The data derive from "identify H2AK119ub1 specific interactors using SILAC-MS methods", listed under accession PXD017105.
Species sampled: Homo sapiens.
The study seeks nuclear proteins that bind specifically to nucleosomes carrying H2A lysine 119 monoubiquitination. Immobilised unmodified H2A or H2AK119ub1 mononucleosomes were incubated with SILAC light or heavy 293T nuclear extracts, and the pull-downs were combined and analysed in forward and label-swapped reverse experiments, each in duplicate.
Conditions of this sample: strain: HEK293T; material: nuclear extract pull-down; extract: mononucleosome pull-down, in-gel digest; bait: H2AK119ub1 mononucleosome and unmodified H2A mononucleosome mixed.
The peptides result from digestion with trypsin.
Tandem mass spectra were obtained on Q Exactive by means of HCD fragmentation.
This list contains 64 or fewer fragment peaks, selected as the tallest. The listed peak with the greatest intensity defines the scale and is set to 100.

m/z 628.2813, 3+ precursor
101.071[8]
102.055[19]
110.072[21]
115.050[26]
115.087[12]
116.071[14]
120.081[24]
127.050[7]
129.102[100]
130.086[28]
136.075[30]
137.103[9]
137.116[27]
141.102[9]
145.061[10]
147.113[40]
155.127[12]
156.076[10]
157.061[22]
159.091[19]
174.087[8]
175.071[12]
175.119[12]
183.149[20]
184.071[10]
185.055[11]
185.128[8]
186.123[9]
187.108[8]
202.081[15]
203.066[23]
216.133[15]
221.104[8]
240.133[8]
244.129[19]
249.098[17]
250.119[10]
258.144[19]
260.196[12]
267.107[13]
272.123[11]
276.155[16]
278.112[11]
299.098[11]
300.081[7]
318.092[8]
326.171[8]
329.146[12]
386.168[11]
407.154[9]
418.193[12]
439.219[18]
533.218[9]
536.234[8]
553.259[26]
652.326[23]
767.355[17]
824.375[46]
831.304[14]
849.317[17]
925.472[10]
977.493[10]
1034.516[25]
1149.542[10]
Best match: GGSDDSSKDPID[+57.0215]VNYEK
ID confidence: 0.70
Not ruled out: none
Ions assigned: 102.055 imm E; 115.050 b2+; 129.102 y1-H2O+; 130.086 y1-NH3+; 136.075 imm Y; 147.113 y1+; 174.087 a3+; 184.071 b3-H2O+; 202.081 b3+; 258.144 y2-H2O+; 276.155 y2+; 299.098 b4-H2O+; 300.081 internal SDD-H2O; 318.092 internal SDD; 326.171 internal DPI; 386.168 internal D[+57.0215]VN; 407.154 internal NYE; 418.193 internal DSSK; 439.219 y3+; 536.234 y4-NH3+; 553.259 y4+; 652.326 y5+; 824.375 y6+; 831.304 b9-H2O+; 849.317 b9+; 1034.516 y8+; 1149.542 y9+